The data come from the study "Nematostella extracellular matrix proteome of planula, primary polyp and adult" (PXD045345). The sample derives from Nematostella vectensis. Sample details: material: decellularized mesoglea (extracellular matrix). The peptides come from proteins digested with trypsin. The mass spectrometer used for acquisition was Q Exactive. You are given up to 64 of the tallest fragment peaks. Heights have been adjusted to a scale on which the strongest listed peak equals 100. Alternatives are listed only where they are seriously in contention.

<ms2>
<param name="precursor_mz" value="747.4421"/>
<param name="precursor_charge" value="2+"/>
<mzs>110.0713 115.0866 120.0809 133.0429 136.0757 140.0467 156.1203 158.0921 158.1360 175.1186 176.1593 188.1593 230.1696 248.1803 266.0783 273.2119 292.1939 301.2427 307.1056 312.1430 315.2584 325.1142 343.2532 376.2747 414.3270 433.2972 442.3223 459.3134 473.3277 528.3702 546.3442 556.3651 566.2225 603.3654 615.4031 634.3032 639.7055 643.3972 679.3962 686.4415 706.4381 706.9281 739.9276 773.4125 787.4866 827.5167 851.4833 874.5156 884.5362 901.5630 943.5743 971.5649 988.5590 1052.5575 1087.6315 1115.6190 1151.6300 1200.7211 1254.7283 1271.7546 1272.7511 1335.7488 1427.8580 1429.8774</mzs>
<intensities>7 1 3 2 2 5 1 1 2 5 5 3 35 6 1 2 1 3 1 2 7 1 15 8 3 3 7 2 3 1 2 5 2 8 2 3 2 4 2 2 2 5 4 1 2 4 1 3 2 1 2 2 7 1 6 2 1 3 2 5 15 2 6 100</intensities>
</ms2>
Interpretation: (tmt)-LVNSALGSM(ox)K(tmt) - firm, 99%
Calculated monoisotopic mass: 1492.8689 Da; Precursor error: +0.5 ppm; Explained intensity: 38%; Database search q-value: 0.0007; Measured neutral mass: 1492.870 Da
Fragment matches:
  376.27 y1
  851.48 y6
  1052.56 y8
  1151.63 y9
  343.25 b1
  442.32 b2
  556.37 b3
  643.40 b4
  827.52 b6
  884.54 b7
  971.56 b8
  459.31 y2-CH4SO
  546.34 y3-CH4SO
  603.37 y4-CH4SO
  787.49 y6-CH4SO
  874.52 y7-CH4SO
  988.56 y8-CH4SO
  1087.63 y9-CH4SO
  315.26 a1
  414.33 a2
  528.37 a3
  615.40 a4
  943.57 a8
  230.17 whole tag